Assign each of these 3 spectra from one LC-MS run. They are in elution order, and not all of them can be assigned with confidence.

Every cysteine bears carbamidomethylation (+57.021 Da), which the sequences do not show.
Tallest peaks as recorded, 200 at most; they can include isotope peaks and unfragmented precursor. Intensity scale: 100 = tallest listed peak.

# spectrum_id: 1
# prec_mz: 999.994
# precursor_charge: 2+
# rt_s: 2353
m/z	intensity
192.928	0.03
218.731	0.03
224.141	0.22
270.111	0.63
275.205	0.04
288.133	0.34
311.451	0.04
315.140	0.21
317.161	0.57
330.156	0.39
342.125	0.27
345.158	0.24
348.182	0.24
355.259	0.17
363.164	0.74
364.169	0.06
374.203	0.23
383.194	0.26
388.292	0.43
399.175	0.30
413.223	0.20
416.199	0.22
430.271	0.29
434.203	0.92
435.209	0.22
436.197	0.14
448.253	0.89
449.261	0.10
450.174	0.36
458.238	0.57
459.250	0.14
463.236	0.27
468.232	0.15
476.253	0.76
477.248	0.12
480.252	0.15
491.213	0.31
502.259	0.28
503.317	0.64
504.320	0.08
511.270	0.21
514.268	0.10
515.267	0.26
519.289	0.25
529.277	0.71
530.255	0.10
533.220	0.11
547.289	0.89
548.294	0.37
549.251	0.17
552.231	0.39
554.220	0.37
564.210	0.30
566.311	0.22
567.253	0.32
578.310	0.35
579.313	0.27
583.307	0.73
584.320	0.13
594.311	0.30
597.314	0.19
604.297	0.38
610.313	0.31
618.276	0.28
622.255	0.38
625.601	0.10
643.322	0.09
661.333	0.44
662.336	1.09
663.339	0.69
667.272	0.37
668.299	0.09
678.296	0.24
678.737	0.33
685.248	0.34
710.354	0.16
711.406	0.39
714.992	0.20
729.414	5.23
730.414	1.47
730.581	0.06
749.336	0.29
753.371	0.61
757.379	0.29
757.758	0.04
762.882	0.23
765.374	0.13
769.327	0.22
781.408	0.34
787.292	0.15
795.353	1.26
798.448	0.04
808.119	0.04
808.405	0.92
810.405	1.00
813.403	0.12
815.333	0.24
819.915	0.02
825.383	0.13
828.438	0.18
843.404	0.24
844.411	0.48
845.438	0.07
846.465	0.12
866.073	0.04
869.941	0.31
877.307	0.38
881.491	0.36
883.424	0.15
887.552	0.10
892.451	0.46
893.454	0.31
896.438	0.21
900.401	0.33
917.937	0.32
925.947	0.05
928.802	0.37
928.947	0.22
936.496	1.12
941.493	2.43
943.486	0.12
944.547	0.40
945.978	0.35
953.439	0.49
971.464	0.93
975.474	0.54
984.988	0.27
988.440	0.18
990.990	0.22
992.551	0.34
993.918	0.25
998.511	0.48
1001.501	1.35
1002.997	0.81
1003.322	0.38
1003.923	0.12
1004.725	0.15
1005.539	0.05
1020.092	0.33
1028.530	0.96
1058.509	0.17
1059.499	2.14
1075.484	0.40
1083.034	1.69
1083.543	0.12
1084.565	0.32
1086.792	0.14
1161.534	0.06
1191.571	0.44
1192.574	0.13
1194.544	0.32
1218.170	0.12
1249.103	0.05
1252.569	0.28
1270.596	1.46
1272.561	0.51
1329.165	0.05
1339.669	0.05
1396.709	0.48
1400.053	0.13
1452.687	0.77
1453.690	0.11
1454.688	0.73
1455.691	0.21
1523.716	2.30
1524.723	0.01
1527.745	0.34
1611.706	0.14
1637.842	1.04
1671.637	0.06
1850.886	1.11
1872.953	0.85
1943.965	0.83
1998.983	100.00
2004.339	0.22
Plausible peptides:
1. GASFIAGGFYSPDPEDLKK | 60%
Identified fragments: prec at 1998.98; y6 at 729.41; y8 at 941.49; y14 at 1523.72; y6 M+1 at 730.41; b13 at 1270.60; y15-NH3(2+) at 810.41; y9 at 1028.53; b10 at 971.46; b9 at 808.41; a5 at 448.25; b6 at 547.29; y13 at 1452.69; b5 at 476.25; b4 at 363.16; b6-H2O at 529.28; y4 at 503.32; y14-H2O(2+) at 753.37; b5-H2O at 458.24; b10-H2O at 953.44; y16(2+) at 892.45; y10 at 1191.57; b8 at 661.33; y3 at 388.29; y6-H2O at 711.41; b7 at 604.30; b6 M+1 at 548.29; b18-H2O(2+) at 917.94; b13-H2O at 1252.57; a6 at 519.29; b4-H2O at 345.16; prec-H2O(2+) at 990.99; b11 at 1058.51; b16 at 1611.71; y10 M+1 at 1192.57; y13 M+1 at 1453.69; b8-H2O at 643.32; y4 M+1 at 504.32; b4 M+1 at 364.17; y2 at 275.21; y14 M+1 at 1524.72

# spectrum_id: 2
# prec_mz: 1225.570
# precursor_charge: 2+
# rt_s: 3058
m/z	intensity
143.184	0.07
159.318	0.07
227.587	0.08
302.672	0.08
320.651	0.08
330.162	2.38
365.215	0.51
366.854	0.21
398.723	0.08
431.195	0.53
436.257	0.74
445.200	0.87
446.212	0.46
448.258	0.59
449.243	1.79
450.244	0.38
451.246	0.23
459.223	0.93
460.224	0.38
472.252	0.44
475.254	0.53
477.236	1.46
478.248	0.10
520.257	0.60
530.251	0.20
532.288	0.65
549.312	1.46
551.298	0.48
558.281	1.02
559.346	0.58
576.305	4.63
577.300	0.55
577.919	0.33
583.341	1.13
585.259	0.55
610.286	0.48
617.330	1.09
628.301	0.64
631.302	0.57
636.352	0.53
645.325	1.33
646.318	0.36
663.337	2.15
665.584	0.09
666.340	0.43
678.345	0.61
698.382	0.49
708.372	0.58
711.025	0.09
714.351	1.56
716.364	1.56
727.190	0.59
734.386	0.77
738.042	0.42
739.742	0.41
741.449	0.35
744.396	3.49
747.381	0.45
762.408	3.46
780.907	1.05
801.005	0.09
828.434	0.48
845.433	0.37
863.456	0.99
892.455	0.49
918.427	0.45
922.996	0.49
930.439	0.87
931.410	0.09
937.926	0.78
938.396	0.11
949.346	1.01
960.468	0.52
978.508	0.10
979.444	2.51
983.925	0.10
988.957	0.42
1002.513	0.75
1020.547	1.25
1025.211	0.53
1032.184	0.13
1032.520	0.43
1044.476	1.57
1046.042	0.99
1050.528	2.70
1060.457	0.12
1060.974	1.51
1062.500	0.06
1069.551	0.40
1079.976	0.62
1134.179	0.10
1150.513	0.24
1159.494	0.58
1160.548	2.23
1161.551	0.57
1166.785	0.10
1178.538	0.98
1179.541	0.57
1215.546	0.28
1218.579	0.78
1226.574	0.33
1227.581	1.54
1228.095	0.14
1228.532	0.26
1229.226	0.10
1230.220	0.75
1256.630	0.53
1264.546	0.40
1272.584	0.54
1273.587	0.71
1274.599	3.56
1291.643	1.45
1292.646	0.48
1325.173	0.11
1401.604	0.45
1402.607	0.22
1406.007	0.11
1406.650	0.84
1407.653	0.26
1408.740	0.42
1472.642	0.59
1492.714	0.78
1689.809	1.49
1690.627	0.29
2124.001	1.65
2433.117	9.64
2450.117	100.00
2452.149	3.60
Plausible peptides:
1. TLDFVSVTDAELDNDTYDAAFK | 90%
Modifications: none
Formula: C108H160N24O41
Monoisotopic mass: 2449.1173 Da
Identified fragments: b5 at 576.31; b7-H2O at 744.40; b7 at 762.41; b3 at 330.16; b11-H2O at 1160.55; b6 at 663.34; a4 at 449.24; y9 at 1044.48; y6 at 714.35; y19(2+) at 1060.97; b4 at 477.24; b12 at 1291.64; b6-H2O at 645.33; b8 at 863.46; b4-H2O at 459.22; y8 at 930.44; b13 at 1406.65; y17(2+) at 937.93; y4 at 436.26; y11 M+1 at 1273.59; y13 at 1472.64; y10 at 1159.49; b11-H2O M+1 at 1161.55; y11 at 1272.58; b9-H2O at 960.47; y3 at 365.22; b12 M+1 at 1292.65; y12 at 1401.60; a4 M+1 at 450.24; b4-H2O M+1 at 460.22; b8-H2O at 845.43; b13 M+1 at 1407.65; a4 M+2 at 451.25; y12 M+1 at 1402.61

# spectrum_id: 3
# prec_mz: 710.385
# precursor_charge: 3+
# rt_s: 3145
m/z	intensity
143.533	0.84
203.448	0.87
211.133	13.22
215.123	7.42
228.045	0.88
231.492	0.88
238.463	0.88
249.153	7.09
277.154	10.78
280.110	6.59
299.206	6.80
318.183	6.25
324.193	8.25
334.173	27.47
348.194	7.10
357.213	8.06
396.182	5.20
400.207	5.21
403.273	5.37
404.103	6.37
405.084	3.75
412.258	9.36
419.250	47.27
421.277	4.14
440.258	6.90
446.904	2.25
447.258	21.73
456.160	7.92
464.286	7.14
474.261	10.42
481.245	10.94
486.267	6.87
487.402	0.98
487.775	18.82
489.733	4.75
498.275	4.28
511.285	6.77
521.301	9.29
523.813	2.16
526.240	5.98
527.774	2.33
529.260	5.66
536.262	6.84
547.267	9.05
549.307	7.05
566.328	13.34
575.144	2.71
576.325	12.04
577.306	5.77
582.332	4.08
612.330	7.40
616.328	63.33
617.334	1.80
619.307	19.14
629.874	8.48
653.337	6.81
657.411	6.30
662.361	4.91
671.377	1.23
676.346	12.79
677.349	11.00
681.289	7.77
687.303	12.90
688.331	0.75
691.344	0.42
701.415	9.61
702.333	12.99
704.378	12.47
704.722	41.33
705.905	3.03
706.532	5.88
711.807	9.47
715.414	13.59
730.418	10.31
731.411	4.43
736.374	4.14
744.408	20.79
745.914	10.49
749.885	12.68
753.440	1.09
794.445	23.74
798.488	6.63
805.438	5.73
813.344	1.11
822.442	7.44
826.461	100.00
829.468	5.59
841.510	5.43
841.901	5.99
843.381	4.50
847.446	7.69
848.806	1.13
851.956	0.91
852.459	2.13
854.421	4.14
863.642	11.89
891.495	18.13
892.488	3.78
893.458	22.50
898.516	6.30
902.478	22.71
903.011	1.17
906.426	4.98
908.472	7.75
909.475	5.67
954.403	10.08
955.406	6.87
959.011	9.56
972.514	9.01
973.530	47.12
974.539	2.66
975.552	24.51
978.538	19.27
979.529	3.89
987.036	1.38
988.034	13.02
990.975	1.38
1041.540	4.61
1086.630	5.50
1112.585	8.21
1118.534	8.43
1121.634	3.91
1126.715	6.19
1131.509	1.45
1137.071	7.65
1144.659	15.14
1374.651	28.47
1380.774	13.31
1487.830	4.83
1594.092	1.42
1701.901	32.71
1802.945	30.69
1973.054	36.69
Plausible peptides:
1. GVGLTDVINAIEAAKTDSNIK | 90%
Modifications: none
Formula: C91H157N25O33
Monoisotopic mass: 2128.1376 Da
Protein's organism: Flavobacterium johnsoniae
Identified fragments: y19 at 1973.05; y16 at 1701.90; y17 at 1802.95; y17-NH3(2+) at 893.46; y14(2+) at 744.41; prec-H2O(3+) at 704.38; y9(2+) at 474.26; y3-NH3 at 357.21; y7 at 805.44; y19(2+) at 987.04
Probably co-isolated: YLGIFPLPGVSEK (2+, m/z 710.40): b2 at 277.15; b3 at 334.17; b4 at 447.26; y6 at 616.33; y8 at 826.46; y9 at 973.53

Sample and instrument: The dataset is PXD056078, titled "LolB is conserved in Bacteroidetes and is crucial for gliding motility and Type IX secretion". Derived from Flavobacterium johnsoniae. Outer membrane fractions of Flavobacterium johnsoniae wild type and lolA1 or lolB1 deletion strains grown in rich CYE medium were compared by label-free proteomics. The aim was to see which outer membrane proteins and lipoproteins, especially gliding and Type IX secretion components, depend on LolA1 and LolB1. Protein digestion was performed with trypsin. Source instrument: timsTOF Pro.